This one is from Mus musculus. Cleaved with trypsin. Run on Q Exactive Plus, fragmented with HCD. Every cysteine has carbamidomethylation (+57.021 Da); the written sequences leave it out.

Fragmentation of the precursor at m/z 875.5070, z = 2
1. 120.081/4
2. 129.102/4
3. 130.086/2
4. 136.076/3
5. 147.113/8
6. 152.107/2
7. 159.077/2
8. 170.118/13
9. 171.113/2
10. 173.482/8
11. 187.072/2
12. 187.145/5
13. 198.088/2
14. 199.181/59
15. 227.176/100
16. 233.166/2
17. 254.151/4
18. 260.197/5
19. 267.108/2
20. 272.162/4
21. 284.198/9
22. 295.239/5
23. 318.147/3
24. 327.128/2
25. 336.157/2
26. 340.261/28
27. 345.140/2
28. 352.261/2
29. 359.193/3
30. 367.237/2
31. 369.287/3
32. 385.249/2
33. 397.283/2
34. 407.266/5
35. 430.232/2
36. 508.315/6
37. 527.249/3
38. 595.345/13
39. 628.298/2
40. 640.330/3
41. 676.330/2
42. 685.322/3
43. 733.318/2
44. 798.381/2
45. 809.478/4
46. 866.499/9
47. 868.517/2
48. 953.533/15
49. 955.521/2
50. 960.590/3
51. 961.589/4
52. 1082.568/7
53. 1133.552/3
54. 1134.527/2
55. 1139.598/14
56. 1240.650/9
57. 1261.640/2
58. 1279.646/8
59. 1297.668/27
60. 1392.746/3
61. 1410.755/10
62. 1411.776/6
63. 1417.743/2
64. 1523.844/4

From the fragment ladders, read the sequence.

Precursor m/z 875.5070, charge 2+, neutral mass 1748.999 Da.

y series, C-terminal end first, starting from the mass of water plus a proton (19.018):
y1 147.113: +128.095 = K
y2 260.197: +113.084 = L/I
y3 407.266: +147.069 = F
y4 508.315: +101.049 = T
y5 595.345: +87.030 = S
y? 809.478: +214.133 = a gap consistent with L/I + T
y? 866.499: +57.021 = G
y? 953.533: +87.034 = S
y? 1082.568: +129.035 = E
y? 1139.598: +57.030 = G
y? 1240.650: +101.052 = T
y? 1297.668: +57.018 = G
y? 1410.755: +113.087 = L/I
y? 1523.844: +113.089 = L/I
MH+ minus the last y ion: 226.16 = maybe L/I + L/I

The b ions, taken from the N-terminus, build up from a proton (1.007):
b2 227.176: +226.169 = maybe L/I + L/I
b3 340.261: +113.085 = L/I

The steps fix [226.169 Da]LLGTGESG[214.133 Da]STFLK, where a mass stands for residues that they leave open. Read L as L or I.

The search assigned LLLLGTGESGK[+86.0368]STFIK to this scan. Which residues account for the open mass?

226.169: LL, 226.168 by calculation
214.133: K[+86.0368], 214.132 by calculation
Its calculated mass is 1748.992 Da, and the precursor gives 1748.999.

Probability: 0.90
Fragment ions: 120.081 = imm F, 129.102 = y1-H2O, 130.086 = y1-NH3, 147.113 = y1, 159.077 = int. GT, 171.113 = int. LG, 187.072 = int. GE, 199.181 = a2, 227.176 = b2, 260.197 = y2, 272.162 = int. GK[+86.0368], 284.198 = int. LLG, 318.147 = int. STF-H2O, 336.157 = int. STF, 340.261 = b3, 345.140 = int. GTGE, 359.193 = int. SGK[+86.0368], 397.283 = int. LLLG, 407.266 = y3, 508.315 = y4, 595.345 = y5, 640.330 = y12-H2O^2+, 809.478 = y6, 866.499 = y7, 953.533 = y8, 1082.568 = y9, 1139.598 = y10, 1240.650 = y11, 1279.646 = y12-H2O, 1297.668 = y12, 1392.746 = y13-H2O, 1410.755 = y13, 1523.844 = y14